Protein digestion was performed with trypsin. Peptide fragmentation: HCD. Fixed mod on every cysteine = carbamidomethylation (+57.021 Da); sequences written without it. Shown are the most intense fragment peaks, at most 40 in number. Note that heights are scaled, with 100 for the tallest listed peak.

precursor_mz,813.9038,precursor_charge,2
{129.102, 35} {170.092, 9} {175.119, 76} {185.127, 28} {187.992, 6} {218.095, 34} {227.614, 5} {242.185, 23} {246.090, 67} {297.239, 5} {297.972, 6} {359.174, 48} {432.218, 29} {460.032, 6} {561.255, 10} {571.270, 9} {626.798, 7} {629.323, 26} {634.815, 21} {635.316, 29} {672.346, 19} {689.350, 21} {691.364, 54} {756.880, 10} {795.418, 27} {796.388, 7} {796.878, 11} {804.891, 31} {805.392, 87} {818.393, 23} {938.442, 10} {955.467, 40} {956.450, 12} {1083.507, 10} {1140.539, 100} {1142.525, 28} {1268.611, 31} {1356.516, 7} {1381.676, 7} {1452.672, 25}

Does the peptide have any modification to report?
No modification to report.

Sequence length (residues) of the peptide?
The peptide has 14 residues.

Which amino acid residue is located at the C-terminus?
Arginine (R).

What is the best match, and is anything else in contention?
1. NMLKGQHEKEAADR (0.99)

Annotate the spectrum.
y1 175.119, y4 432.218, y5 561.255, y6 689.350, y7 818.393, y8 955.467, y9 1083.507, y10 1140.539, y11 1268.611, y11(2+) 634.815, y12(2+) 691.364, y13(2+) 756.880, b2 246.090, b3 359.174, b6 672.346, b8 938.442, b13 1452.672, a2 218.095, precursor-H2O(2+) 804.891, precursor-NH3(2+) 805.392, internal LK 242.185, y11(2+) iso1 635.316

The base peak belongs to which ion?
The peak at m/z 1140.539 is the ion y10, which here means the last 10 residues (GQHEKEAADR), charge 1+.